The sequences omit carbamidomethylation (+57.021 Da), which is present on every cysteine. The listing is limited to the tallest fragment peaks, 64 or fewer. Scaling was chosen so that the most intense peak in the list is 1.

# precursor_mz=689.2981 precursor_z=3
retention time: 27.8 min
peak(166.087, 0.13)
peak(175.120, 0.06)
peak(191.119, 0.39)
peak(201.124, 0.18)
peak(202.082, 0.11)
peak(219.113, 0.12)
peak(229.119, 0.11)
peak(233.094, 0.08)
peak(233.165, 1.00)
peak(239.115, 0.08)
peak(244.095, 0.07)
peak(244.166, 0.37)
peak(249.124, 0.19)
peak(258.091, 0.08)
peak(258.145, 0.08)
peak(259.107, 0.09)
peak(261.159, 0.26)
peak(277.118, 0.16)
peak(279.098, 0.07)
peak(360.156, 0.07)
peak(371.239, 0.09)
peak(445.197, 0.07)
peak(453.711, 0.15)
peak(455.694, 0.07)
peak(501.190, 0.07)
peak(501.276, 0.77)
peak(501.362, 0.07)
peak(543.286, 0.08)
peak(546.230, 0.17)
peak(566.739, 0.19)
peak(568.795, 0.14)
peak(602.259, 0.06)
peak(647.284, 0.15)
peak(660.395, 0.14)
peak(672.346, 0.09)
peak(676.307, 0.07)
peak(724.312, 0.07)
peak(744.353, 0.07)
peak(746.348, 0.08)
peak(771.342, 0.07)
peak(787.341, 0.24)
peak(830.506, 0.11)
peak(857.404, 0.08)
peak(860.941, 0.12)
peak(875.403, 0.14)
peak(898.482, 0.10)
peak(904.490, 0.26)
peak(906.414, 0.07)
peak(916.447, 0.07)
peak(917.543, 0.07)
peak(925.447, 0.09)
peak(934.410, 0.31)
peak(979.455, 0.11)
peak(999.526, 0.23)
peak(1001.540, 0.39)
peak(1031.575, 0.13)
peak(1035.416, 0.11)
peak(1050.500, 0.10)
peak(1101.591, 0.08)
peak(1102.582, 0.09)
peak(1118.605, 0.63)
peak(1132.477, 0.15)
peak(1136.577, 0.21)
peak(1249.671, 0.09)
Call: YDSVHGQFPCEVTHADGF 99%
Chemical formula: C91H124N24O30S
Calculated monoisotopic mass: 2064.8636 Da
Mass error: +4.3 ppm
Share of listed intensity explained: 19%
Cleavages seen: 10 of 17
Observed mass: 2064.872 Da
Cleavage: one end was not made by the enzyme
Order taken from the database: Y1-D2, S3-H5, G6-Q7, H14-G17
Peak assignments: 166.09: y1 | 279.10: b2 | 546.23: y5 | 566.74: y10++ | 602.26: b5 | 647.28: y6 | 724.31: y13-NH3++ | 746.35: y7 | 787.34: b7 | 875.40: y8 | 906.41: a8 | 934.41: b8 | 1035.42: y9 | 1132.48: y10

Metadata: Sample conditions: organism: Plasmodium falciparum; strain: NF54; extract: streptavidin pull-down of biotinylated proteins; method: nanoLC-MS/MS Orbitrap Exploris 480 DDA positive mode. Digestion protease: trypsin. The fragments were produced by HCD.